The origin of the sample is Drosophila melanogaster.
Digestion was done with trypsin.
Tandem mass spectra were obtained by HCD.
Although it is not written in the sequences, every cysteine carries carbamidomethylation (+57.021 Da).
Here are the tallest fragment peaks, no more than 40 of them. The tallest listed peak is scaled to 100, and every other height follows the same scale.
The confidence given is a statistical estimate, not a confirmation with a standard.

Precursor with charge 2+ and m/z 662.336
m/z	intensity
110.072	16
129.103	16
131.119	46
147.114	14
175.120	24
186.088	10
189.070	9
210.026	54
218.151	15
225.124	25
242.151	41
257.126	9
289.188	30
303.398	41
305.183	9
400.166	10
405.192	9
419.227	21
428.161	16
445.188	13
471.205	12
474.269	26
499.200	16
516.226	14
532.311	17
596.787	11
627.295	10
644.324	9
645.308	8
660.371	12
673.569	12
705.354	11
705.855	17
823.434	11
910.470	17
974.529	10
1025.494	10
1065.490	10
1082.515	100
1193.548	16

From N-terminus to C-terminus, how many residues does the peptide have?
Residues: 12.

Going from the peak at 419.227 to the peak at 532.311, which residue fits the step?
A residue mass of 113.084, that of leucine or isoleucine (L/I), matches the observed gap of 113.084.

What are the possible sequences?
LQGDSYQINGTK [0.99]

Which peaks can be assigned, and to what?
y1	147.114
y3	305.183
y4	419.227
y5	532.311
y6	660.371
y7	823.434
y8	910.470
y9	1025.494
y10	1082.515
b2	242.151
y1-H2O	129.103
y10-NH3	1065.490
y11-NH3	1193.548
y11-H2O 2+	596.787
b2-NH3	225.124
QG internal	186.088

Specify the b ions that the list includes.
b2.

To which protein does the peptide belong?
Short-chain specific acyl-CoA dehydrogenase, mitochondrial (Dmel\CG4860, Q9VGC2), residues 174 to 185 (other genes whose proteins hold it: 1).

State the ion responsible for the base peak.
m/z 1082.515: y10, the last 10 residues (GDSYQINGTK), charge 1+.

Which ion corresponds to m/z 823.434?
Assignment for m/z 823.434: y7, i.e. the last 7 residues (YQINGTK), charge 1+.